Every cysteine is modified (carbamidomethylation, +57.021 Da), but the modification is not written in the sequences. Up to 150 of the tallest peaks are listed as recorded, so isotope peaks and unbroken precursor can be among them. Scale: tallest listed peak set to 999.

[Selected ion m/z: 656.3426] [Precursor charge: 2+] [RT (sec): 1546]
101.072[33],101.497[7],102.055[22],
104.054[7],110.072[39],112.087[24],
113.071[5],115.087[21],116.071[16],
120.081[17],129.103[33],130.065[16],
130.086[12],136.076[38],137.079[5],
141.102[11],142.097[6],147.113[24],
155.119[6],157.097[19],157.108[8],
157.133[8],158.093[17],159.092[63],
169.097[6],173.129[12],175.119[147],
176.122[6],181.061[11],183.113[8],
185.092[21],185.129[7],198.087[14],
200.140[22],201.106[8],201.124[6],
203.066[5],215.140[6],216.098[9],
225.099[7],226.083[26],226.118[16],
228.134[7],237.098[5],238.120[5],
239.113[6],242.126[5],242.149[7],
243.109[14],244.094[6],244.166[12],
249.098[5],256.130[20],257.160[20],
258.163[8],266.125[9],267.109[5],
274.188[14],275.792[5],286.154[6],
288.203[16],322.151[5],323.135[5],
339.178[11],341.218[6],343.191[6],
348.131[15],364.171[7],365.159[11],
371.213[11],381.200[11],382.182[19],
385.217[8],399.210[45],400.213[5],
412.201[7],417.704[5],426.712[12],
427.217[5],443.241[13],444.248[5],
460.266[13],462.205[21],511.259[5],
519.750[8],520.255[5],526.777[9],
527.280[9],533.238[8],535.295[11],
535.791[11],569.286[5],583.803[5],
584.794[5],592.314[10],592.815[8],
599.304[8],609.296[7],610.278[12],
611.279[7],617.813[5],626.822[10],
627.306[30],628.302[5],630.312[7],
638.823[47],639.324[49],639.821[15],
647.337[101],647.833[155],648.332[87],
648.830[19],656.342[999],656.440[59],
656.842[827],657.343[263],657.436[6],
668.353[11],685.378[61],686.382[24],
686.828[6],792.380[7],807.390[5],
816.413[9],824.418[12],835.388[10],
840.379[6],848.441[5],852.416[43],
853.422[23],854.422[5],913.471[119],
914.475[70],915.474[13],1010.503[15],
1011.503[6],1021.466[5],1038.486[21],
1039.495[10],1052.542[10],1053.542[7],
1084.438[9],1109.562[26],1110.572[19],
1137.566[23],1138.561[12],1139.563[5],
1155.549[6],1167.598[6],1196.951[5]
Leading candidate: QNRPMPQWVR
Match probability: 99%
Error: +3.1 ppm; Intensity explained: 80%; Bonds covered: 8 of 9; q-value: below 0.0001; Precursor neutral mass: 1310.671 Da; Stretches of unproven order: P6-Q7
Assigned peaks: a1 = 101.072, immonium M = 104.054, immonium R-NH3 = 112.087, y1-H2O = 157.108, y1-NH3 = 158.093, immonium W = 159.092, y1 = 175.119, y1 13C = 176.122, b2-H2O = 225.099, b2-NH3 = 226.083, int(PQ) = 226.118, b2 = 243.109, y2-NH3 = 257.160, int(WV-CO) = 258.163, y2 = 274.188, int(WV) = 286.154, y5(2+) = 343.191, a3 = 371.213, b3-H2O = 381.200, b3-NH3 = 382.182, b3 = 399.210, b3 13C = 400.213, int(PQW) = 412.201, b7-H2O(2+) = 417.704, b7(2+) = 426.712, b7(2+) 13C = 427.217, y3-NH3 = 443.241, y3-NH3 13C = 444.248, y3 = 460.266, b8(2+) = 519.750, b8(2+) 13C = 520.255, y8-NH3(2+) = 526.777, y8-NH3(2+) 13C = 527.280, y8(2+) = 535.295, b9(2+) = 569.286, y9-NH3(2+) = 583.803, y9(2+) = 592.314, y9(2+) 13C = 592.815, b5-H2O = 609.296, b5-NH3 = 610.278, b5-NH3 13C = 611.279, b5 = 627.306, parent-H2O(2+) = 647.337, parent-NH3(2+) = 647.833, parent-NH3(2+) 13C = 648.332, parent-NH3(2+) 13C2 = 648.830, parent(2+) = 656.342, parent(2+) 13C = 656.842, parent(2+) 13C2 = 657.343, y5-NH3 = 668.353, y5 = 685.378, y5 13C = 686.382, y6 = 816.413, a7 = 824.418, b7-NH3 = 835.388, b7 = 852.416, b7 13C = 853.422, b7 13C2 = 854.422, y7 = 913.471, y7 13C = 914.475, y7 13C2 = 915.474, a8 = 1010.503, a8 13C = 1011.503, b8-NH3 = 1021.466, b8 = 1038.486, b8 13C = 1039.495, y8-NH3 = 1052.542, y8-NH3 13C = 1053.542, a9 = 1109.562, a9 13C = 1110.572, b9 = 1137.566, b9 13C = 1138.561, b9 13C2 = 1139.563

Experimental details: The protease used was trypsin. The spectra were recorded with HCD fragmentation.